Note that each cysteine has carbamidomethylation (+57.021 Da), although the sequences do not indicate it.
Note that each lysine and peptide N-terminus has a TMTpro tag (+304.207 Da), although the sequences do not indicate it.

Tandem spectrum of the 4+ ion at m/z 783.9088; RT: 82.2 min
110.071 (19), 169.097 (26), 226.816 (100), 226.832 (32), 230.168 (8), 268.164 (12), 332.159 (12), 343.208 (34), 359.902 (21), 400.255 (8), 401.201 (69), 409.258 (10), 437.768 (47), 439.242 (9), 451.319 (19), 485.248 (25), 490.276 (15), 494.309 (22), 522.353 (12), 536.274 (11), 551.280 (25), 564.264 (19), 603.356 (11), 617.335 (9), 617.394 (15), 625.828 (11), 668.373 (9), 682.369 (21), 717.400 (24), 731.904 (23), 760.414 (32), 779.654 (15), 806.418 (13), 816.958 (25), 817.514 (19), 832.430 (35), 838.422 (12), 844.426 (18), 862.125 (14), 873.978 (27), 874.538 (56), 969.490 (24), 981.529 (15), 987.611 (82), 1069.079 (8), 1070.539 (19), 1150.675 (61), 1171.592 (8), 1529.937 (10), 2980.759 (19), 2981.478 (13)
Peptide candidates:
* MN[Deamidated]GLREPFLVGINTNTTHDNLFPAR - 95%
Theoretical neutral mass: 3131.6147 Da; Explained intensity: 35%; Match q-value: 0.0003; Source protein: Phosphoglycerol transferase (Bd1670, Q6MMG1); Position in protein: 401-425; Organism: Bdellovibrio bacteriovorus; Neutral mass: 3131.606 Da; Order taken from the database: M1-N2, G3-R5, E6-F8, T14-N15, P23-R25
Matched peaks:
110.071,imm. H
343.208,y_3
439.242,b_5++
485.248,y_8++
490.276,y_4
551.280,b_2
603.356,y_5
625.828,b_8++
682.369,b_9++
717.400,y_6
731.904,b_10++
760.414,b_11++
779.654,prec-NH3++++
816.958,b_12++
832.430,y_7
873.978,b_13++
969.490,y_8
981.529,b_15++
1070.539,y_9
1171.592,y_10

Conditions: Proteolysis was carried out with trypsin. The experiment used Orbitrap Fusion Lumos as its mass spectrometer.